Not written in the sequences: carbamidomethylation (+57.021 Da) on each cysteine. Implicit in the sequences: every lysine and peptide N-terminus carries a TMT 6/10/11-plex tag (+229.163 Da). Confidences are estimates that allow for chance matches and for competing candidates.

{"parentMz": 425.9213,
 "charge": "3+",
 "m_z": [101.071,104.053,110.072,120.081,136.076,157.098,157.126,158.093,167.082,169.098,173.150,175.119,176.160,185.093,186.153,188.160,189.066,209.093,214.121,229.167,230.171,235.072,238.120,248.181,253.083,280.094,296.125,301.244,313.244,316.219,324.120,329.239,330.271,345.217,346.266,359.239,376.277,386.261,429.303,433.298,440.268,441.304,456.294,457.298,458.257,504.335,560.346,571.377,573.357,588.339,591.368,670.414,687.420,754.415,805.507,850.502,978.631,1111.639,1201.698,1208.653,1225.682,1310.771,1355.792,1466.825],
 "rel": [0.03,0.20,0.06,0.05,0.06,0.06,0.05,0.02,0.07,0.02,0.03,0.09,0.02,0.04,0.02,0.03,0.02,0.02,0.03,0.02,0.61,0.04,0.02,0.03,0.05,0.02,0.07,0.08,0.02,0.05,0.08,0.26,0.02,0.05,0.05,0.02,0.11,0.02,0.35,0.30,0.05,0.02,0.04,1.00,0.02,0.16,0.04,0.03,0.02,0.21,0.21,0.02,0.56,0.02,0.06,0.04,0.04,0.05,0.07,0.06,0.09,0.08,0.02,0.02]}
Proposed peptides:
- NLMPSAGK, probability 0.99
PTMs: only the fixed ones
Formula: C50[13C]8H100N12[15N]2O15S
Calculated mass: 1274.7422 Da
Precursor error: -0.1 ppm
Explained intensity: 57%
Backbone bonds with an ion: 6 of 7
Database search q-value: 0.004
Species: Homo sapiens
Precursor neutral mass: 1274.742 Da
Order taken from the database: N1-L2
Peak identities: 104.053 is imm. M, 157.098 is internal-PS-CO, 167.082 is internal-PS-H2O, 185.093 is internal-PS, 230.171 is intact tag, 316.219 is a1, 376.277 is y1, 429.303 is a2, 433.298 is y2, 440.268 is b2-NH3, 457.298 is b2, 504.335 is y3, 560.346 is a3, 573.357 is y4-H2O, 588.339 is b3, 591.368 is y4, 670.414 is y5-H2O, 754.415 is b5-H2O

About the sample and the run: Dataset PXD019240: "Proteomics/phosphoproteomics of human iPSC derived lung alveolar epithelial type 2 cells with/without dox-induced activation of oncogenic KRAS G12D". The sample was taken from Homo sapiens. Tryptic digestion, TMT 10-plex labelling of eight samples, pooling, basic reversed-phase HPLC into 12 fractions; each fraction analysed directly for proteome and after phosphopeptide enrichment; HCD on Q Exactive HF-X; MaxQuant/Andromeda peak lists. Experimental condition: strain: iPSC line with NKX2-1 GFP and SFTPC tdTomato reporters; material: iPSC-derived alveolar epithelial type 2 cells; genotype: doxycycline-inducible KRAS G12D in AAVS1; extract: whole proteome; tmt mix: doxycycline vs vehicle. Digest: trypsin. Tandem mass spectra were obtained on Q Exactive HF-X. Charge deconvolution was applied to those fragments whose charge was readable.